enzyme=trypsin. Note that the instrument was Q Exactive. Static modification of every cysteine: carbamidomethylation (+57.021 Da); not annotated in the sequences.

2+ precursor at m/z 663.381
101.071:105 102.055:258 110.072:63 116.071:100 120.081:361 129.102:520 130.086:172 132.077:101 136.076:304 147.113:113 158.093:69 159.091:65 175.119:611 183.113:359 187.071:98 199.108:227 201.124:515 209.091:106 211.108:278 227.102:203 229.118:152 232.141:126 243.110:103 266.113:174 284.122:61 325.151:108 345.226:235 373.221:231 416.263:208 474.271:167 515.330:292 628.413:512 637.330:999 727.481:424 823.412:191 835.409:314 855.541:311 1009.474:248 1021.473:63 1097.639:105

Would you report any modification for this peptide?
The answer is no.

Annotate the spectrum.
y1 175.119
y3 416.263
y4 515.330
y5 628.413
y6 727.481
y7 855.541
y9 1097.639
b2 229.118
y1-NH3 158.093
b2-H2O 211.108
b3-H2O 325.151
a1 102.055
a2 201.124
Imm-Q 101.071

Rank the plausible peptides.
EVNQQVLVQLR - firm

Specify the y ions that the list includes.
y1, y3, y4, y5, y6, y7 and y9.

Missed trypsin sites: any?
Missed cleavages: none.

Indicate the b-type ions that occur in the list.
b2.

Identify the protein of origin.
PH domain-containing protein (LMXM_25_2410, E9AXX5), residues 567 to 577.